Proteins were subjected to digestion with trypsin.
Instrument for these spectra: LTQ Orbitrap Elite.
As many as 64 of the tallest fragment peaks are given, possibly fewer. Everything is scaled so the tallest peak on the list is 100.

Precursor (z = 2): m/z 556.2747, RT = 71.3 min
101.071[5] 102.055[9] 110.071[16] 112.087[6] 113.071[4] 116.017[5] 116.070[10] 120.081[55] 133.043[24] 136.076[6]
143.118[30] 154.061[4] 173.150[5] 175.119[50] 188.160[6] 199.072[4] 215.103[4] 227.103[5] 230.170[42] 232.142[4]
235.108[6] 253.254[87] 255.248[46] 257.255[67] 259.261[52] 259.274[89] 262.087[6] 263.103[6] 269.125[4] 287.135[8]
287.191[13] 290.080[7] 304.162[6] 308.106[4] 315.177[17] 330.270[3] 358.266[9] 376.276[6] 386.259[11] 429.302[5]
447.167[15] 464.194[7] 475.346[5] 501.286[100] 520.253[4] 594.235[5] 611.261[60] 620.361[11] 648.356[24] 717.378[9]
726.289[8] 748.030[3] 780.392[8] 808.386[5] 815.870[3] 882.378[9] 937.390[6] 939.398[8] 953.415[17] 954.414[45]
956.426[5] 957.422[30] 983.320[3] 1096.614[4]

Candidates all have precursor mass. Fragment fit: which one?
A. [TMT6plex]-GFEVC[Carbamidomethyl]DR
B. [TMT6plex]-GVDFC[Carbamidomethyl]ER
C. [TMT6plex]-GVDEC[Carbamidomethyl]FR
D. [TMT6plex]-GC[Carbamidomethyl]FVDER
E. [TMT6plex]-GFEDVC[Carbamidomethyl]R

[TMT6plex]-GVDFC[Carbamidomethyl]ER, option B. Compare the matched b and y ions: 2 for A, 10 for B, 6 for C, 4 for D and 2 for E.

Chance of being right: 99%
Peak assignments: 501.29 (b3), 611.26 (y4), 120.08 (imm. F), 175.12 (y1), 230.17 (cleaved tag), 648.36 (b4), 133.04 (imm. C(cam)), 447.17 (y3-NH3), 287.19 (b1), 386.26 (b2), 620.36 (a4), 102.06 (imm. E), 358.27 (a2), 780.39 (a5), 726.29 (y5), 287.14 (y2-NH3), 464.19 (y3), 112.09 (imm. R-NH3), 304.16 (y2), 594.24 (y4-NH3), 808.39 (b5)